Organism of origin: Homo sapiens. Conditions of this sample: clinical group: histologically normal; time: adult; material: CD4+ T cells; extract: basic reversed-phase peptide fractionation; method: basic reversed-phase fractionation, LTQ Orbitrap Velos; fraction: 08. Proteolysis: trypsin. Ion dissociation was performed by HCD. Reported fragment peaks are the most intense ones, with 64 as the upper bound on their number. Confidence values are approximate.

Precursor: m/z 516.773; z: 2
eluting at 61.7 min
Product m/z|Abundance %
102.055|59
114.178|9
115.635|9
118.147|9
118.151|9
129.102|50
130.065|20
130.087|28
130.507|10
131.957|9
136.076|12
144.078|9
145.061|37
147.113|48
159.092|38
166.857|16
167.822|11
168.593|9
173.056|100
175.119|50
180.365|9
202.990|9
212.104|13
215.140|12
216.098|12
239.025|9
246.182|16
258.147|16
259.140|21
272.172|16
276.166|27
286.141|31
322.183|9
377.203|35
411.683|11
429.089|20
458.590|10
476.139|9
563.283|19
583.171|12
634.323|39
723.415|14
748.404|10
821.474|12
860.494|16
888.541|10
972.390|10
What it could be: {"[Carbamyl]-ELLAWTEK": 0.99}
Modifications: carbamylation on the N-terminus
Elemental formula: C47H73N11O15
Calculated mass: 1031.5288 Da
Protein match: GEM-interacting protein (GMIP, Q9P107)
Taxon: Homo sapiens
Neutral mass: 1031.531 Da
Stretches of unproven order: T6-E7
Peak assignments:
| m/z | ion |
|---|---|
| 147.113 | y1 |
| 377.203 | y3 |
| 563.283 | y4 |
| 634.323 | y5 |
| 860.494 | y7 |
| 173.056 | b1 |
| 286.141 | b2 |
| 129.102 | y1-H2O |
| 130.087 | y1-NH3 |
| 145.061 | a1 |
| 258.147 | a2 |
| 102.055 | imm(E) |
| 159.092 | imm(W) |